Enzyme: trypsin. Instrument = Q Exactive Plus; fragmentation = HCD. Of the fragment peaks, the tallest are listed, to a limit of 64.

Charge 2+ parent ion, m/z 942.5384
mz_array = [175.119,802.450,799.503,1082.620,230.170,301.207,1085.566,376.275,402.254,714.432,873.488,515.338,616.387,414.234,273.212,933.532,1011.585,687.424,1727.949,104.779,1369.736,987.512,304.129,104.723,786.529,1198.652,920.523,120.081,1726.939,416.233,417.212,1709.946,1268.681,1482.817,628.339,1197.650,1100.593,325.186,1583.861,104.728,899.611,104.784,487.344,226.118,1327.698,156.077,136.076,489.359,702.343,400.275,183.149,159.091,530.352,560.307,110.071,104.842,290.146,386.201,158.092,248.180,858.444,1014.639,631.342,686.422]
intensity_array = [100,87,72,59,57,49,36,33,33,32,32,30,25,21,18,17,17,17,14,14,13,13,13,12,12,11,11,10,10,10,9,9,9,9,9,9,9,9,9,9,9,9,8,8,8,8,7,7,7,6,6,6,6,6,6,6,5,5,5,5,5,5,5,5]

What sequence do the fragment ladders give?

The precursor at m/z 942.5384 with charge 2+ has a neutral mass of 1883.062 Da.

Stepping through the y ions from the C-terminus, beginning from water plus a proton (19.018):
y1 175.119: +156.101 = R
y2 290.146: +115.027 = D
y? 686.422: +396.276 = a stretch that the mass alone does not identify
y? 799.503: +113.081 = L/I
y? 1011.585: +212.082 = a gap that may be D + P (this step gives no order)
y? 1082.620: +71.035 = A
y? 1197.650: +115.030 = D
y? 1268.681: +71.031 = A
y? 1369.736: +101.055 = T
y? 1482.817: +113.081 = L/I
y? 1583.861: +101.044 = T
How far from the last y ion to MH+? 300.21 = A with the terminal +229.16

Beginning at a proton (1.007), read the b ions from the N-terminus:
b1 301.207: +300.200 = A with the terminal +229.16
b2 402.254: +101.047 = T
b3 515.338: +113.084 = L/I
b4 616.387: +101.049 = T
b5 687.424: +71.037 = A
b6 802.450: +115.026 = D
b7 873.488: +71.038 = A
b9 1085.566: +212.078 = a gap that may be D + P (this step gives no order)
b10 1198.652: +113.086 = L/I
b? 1709.946: +511.294 = a stretch that the mass alone does not identify
The last b ion falls 156.11 short of MH+ minus water, which corresponds to R

Sequence with mass gaps: [TMT6plex]-ATLTADA[212.078 Da]L[396.276 Da]DR. Each L may be isoleucine.

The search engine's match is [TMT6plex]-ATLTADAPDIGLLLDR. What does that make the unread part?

212.078 = PD (calculated 212.080)
396.276 = GLLL (calculated 396.274)
Peptide mass: 1883.057 Da (calculated).

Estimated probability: 99%
Annotation:
* 175.119 = y1+
* 290.146 = y2+
* 686.422 = y6+
* 799.503 = y7+
* 1011.585 = y9+
* 1082.620 = y10+
* 1197.650 = y11+
* 1268.681 = y12+
* 1369.736 = y13+
* 1482.817 = y14+
* 1583.861 = y15+
* 301.207 = b1+
* 402.254 = b2+
* 515.338 = b3+
* 616.387 = b4+
* 687.424 = b5+
* 802.450 = b6+
* 873.488 = b7+
* 1085.566 = b9+
* 1198.652 = b10+
* 1709.946 = b15+
* 158.092 = y1-NH3+
* 386.201 = y3-NH3+
* 273.212 = a1+
* 487.344 = a3+
* 933.532 = prec-H2O++
* 230.170 = tag ion
Probable co-eluting peptide: [TMT6plex]-ELDDGVVEIQPINVNFVPSGPK[TMT6plex] (3+), giving y1+ 376.275, y3+ 530.352, y5+ 714.432, b6+ 858.444, b10+ 1327.698